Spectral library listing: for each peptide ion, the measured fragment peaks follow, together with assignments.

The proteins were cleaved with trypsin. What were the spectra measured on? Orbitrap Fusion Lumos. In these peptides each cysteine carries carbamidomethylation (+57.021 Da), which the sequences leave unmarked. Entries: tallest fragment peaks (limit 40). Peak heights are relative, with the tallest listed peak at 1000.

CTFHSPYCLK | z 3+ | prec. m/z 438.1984
110.07  579 imm H; 116.02  121; 120.08  223 imm F
129.10  223 y1-H2O; 130.09  162 y1-NH3; 133.04  400 a1
136.08  179 imm Y; 147.11  208 y1; 173.13  143
221.13  110; 225.10  110 int(HS); 246.13  140
260.20  161 y2; 261.12  106 int(PY); 273.61  124 b4^2
284.17  159; 285.13  288 int(FH); 356.19  116
420.23  499 y3; 421.15  321 int(PYC); 426.25  262
486.23  172; 503.26  200; 518.22  244
539.33  165; 557.27  113; 574.30  112
583.29  394 y4; 610.37  158; 616.22  148
675.36  613; 680.34  895 y5; 703.34  132
721.40  114; 744.38  107; 762.39  1000
767.37  390 y6; 886.42  367 y7-H2O; 904.43  256 y7
1033.49  127 y8-H2O
Assignment confidence: high

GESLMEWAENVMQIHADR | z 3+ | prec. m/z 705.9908
104.05  62 imm M; 130.06  85; 141.07  62
159.08  167 a2; 159.09  171 imm W; 173.13  165 int(SL-CO)
175.12  151 y1; 178.19  139; 187.07  285 b2
201.09  70 int(AE); 201.12  119 int(SL); 233.09  70 int(ME-CO)
256.09  287 b3-H2O; 258.12  78 int(WA); 261.09  150 int(ME)
274.10  245 b3; 315.13  80 int(AEN); 322.12  68
341.18  115; 361.18  142 y3; 369.17  94 b4-H2O
414.20  76 int(AENV); 498.24  369 y4; 606.79  81 y10^2
611.33  262 y5; 642.31  133 y11^2; 711.31  92
726.84  126 y12-NH3^2; 735.35  129 y12^2; 739.38  406 y6
791.37  72; 870.42  1000 y7; 969.49  223 y8
970.51  72; 1083.54  382 y9; 1212.58  214 y10
1213.56  100; 1283.61  265 y11; 1840.75  73
1959.58  150
Assignment confidence: high

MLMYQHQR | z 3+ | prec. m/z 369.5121
104.05  673 imm M; 110.07  159 imm H; 112.09  97 imm R-NH3
129.10  96; 136.08  963 imm Y; 158.09  122 y1-NH3
169.13  507; 172.12  375; 175.12  1000 y1
195.09  268; 212.93  596; 212.96  279
217.14  760 a2; 222.09  139; 225.17  98
230.97  560; 245.13  115 b2; 255.15  164
267.12  269; 275.65  82; 290.97  98
303.18  182 y2; 334.16  138; 348.67  97
352.17  150; 366.18  130 y5^2; 423.21  78 y3-NH3
438.32  102; 440.24  519 y3; 461.27  91
466.31  130; 468.29  225; 551.27  226 y4-NH3
568.29  562 y4; 576.30  247; 581.38  108
720.46  147; 731.36  792 y5; 737.48  867
862.40  314 y6
Assignment confidence: high

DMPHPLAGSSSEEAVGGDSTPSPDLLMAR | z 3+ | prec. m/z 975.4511
102.05  53 imm E; 157.10  30 int(VG); 171.08  44
175.12  47 y1; 185.09  30 int(PS); 217.08  29 int(SE)
219.08  37 a2; 230.08  28 int(GGD); 235.12  43 int(PH)
246.16  26 y2; 259.09  31 int(EE); 326.17  27 int(PDL)
377.20  56 y3; 481.19  71 b4; 490.28  48 y4
522.73  27; 603.36  206 y5; 669.79  56 b13^2
691.32  48 b6; 762.36  82 b7; 815.44  232 y7
819.38  23 b8; 902.48  83 y8; 906.41  54 b9
963.45  28; 993.44  46 b10; 999.53  1000 y9
1062.46  65 b11-H2O; 1080.47  46 b11; 1092.50  51
1100.58  113 y10; 1187.61  165 y11; 1209.51  33
1209.52  87 b12; 1302.63  43 y12; 1338.56  101 b13
1359.65  62 y13; 1409.60  139 b14; 1416.68  297 y14
1508.66  64 b15
Assignment confidence: high

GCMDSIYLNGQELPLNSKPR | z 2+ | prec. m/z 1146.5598
104.05  49 imm M; 106.01  46; 106.40  50
113.57  35; 126.58  39; 133.04  46 imm C(cam)
136.08  86 imm Y; 189.95  51; 201.03  79
218.06  292 b2; 272.17  241 y2; 316.09  70 int(MDS-H2O)
334.11  59 int(MDS); 349.10  60 b3; 400.27  98 y3
407.10  78 int(CMD); 457.25  313; 464.13  99 b4
487.30  87 y4; 532.19  76; 540.31  83
551.16  91 b5; 601.34  83 y5; 629.21  76
664.24  62 b6; 811.31  88; 811.48  1000 y7
924.57  353 y8; 1053.60  170 y9; 1238.68  537 y11
1335.71  189 y12-NH3; 1352.74  315 y12; 1353.72  353
1449.79  87; 1465.80  232 y13; 1466.79  245 y13 isotope
1628.86  243 y14; 1630.91  81
Assignment confidence: high

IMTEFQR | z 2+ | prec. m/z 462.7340
104.05  61 imm M; 110.07  20; 120.08  87 imm F
124.11  34; 129.10  28; 136.08  28
158.09  20 y1-NH3; 160.08  18; 169.13  503
175.12  156 y1; 203.10  23 int(TE-CO); 217.14  421 a2
231.10  41 int(TE); 245.13  46 b2; 269.13  17
276.13  36 int(FQ); 286.15  42 y2-NH3; 303.18  35 y2
318.18  150; 326.69  20; 344.69  25
389.21  33; 393.20  28; 397.19  35 y6-H2O^2
401.71  38; 410.22  39; 410.72  146
416.19  24; 419.23  206; 433.22  51 y3-NH3
450.24  209 y3; 535.32  17; 562.25  46
579.29  119 y4; 636.31  54; 662.32  41
680.33  1000 y5; 690.32  57; 793.36  156 y6-H2O
811.37  477 y6
Assignment confidence: high